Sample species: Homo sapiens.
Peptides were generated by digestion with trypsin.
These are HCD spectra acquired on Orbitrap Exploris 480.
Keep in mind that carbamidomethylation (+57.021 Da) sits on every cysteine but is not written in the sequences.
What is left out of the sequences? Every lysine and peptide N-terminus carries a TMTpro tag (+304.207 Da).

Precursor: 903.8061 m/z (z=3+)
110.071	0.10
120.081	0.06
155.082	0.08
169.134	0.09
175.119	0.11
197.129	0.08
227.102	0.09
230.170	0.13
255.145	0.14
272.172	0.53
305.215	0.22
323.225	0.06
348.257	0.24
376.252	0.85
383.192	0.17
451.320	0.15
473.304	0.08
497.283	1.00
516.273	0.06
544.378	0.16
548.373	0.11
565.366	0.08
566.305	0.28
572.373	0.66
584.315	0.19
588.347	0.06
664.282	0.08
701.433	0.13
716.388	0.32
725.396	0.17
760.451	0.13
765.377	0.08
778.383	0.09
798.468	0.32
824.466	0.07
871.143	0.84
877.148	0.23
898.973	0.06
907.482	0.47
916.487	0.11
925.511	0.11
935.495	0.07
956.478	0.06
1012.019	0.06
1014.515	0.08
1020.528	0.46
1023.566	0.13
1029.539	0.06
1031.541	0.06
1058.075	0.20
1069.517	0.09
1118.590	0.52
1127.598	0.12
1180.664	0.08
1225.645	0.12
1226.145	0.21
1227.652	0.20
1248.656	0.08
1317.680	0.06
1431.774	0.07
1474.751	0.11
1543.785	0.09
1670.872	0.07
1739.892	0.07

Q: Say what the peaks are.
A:
y1 175.119
y2 272.172
y4 497.283
y5 664.282
y13^2+ 765.377
y17^2+ 956.478
y19^2+ 1069.517
b1 376.252
b2 473.304
b3 572.373
b5 798.468
b9 1180.664
b17^2+ 1023.566
y2-17 255.145
y5-98 566.305
y7-98 778.383
y9-98 1031.541
y9-98^2+ 516.273
y13-98 1431.774
y13-98^2+ 716.388
y17-98^2+ 907.482
y19-98^2+ 1020.528
b18-98^2+ 1058.075
a1 348.257
a3 544.378
p-98^3+ 871.143
int(PG) 155.082
int(PV-28) 169.134
int(PV) 197.129
int(PE) 227.102
int(PGLD) 383.192
intact tag 305.215

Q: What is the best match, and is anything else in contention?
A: {"APVPEPGLDLSLSPRPDS[Phospho]PQPR": "99%"}

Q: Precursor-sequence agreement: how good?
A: From the calculated m/z, 903.8026, an error of +3.9 ppm follows.